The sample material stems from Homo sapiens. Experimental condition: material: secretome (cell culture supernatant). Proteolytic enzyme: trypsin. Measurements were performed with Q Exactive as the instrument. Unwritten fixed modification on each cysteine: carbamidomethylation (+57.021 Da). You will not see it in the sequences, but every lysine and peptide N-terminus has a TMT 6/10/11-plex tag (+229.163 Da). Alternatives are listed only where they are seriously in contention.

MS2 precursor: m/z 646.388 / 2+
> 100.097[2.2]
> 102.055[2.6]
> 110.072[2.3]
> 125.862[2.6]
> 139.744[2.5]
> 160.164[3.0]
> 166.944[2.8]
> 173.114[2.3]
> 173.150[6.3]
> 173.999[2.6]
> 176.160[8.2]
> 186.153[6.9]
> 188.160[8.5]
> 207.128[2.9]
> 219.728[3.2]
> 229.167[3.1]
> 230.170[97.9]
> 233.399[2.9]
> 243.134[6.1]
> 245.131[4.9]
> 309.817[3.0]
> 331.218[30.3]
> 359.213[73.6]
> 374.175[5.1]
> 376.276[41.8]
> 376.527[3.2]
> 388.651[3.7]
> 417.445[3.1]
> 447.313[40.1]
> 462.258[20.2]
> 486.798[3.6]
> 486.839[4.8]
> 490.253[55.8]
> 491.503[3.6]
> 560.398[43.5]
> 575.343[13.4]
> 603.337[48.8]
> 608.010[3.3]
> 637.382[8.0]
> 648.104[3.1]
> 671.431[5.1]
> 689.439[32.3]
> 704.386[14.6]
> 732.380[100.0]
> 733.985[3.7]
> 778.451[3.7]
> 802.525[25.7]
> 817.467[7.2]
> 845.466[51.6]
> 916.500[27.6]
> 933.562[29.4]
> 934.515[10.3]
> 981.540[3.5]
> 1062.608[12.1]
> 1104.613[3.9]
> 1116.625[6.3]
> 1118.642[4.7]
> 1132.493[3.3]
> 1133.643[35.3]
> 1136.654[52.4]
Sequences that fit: {"EMLELAK": "confident"}
PTMs: only the fixed ones
Theoretical neutral mass: 1290.7623 Da
Explained intensity: 77%
Bond coverage: 6 of 6
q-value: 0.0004
Species: Homo sapiens
Measured neutral mass: 1290.761 Da
Order not fixed by the main ion series: none
Ions assigned: 376.276 = y1, 447.313 = y2, 560.398 = y3, 689.439 = y4, 802.525 = y5, 933.562 = y6, 359.213 = b1, 490.253 = b2, 603.337 = b3, 732.380 = b4, 845.466 = b5, 916.500 = b6, 671.431 = y4-18, 331.218 = a1, 462.258 = a2, 575.343 = a3, 704.386 = a4, 817.467 = a5, 637.382 = parent-18^2, 243.134 = int LE, 245.131 = int ML, 374.175 = int MLE, 102.055 = Imm-E, 230.170 = whole tag